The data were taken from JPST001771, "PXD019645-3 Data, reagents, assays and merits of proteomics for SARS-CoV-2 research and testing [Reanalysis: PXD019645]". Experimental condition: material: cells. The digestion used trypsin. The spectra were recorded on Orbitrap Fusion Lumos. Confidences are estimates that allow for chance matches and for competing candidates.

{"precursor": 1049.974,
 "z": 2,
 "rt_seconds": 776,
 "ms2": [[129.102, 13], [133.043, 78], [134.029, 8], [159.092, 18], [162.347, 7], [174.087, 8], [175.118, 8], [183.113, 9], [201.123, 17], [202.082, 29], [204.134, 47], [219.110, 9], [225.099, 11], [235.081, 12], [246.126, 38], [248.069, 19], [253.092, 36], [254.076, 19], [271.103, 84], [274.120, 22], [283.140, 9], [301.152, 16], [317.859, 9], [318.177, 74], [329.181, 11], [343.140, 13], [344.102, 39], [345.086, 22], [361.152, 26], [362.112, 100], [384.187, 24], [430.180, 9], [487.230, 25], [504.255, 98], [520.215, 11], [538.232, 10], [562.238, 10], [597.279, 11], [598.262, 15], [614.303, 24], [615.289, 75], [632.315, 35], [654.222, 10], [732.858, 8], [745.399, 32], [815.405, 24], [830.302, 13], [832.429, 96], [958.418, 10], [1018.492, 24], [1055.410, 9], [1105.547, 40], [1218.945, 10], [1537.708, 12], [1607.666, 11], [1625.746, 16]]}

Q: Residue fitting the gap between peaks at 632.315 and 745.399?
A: Taking the difference yields 113.084, in agreement with leucine or isoleucine (L/I), residue mass 113.084.

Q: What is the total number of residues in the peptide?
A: Its length is 18 residues.

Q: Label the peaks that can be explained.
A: 204.13 (y(2)) | 318.18 (y(3)) | 504.26 (y(4)) | 632.32 (y(5)) | 745.40 (y(6)) | 832.43 (y(7)) | 1105.55 (y(9)) | 1537.71 (y(13)) | 202.08 (b(2)) | 362.11 (b(3)) | 129.10 (y(1)-H2O) | 301.15 (y(3)-NH3) | 487.23 (y(4)-NH3) | 615.29 (y(5)-NH3) | 815.41 (y(7)-NH3) | 344.10 (b(3)-H2O) | 345.09 (b(3)-NH3) | 830.30 (b(8)-NH3) | 174.09 (a(2)) | 183.11 (internal IS-H2O) | 201.12 (internal IS) | 246.13 (internal C[Carbamidomethyl]I-CO) | 248.07 (internal SC[Carbamidomethyl]) | 274.12 (internal C[Carbamidomethyl]I) | 329.18 (internal SLQ) | 343.14 (internal SC[Carbamidomethyl]I-H2O) | 361.15 (internal SC[Carbamidomethyl]I) | 133.04 (immonium C(cam)) | 159.09 (immonium W)

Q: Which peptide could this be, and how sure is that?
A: {"NSC[Carbamidomethyl]ISGNNFSWSLQWNGK": "99%"}

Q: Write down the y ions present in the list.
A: y2, y3, y4, y5, y6, y7, y9 and y13.

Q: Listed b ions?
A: b2 and b3.

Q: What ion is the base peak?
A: m/z 362.112, ion b(3), the first 3 residues (NSC), charge 1+.

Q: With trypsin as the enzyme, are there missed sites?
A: There are none.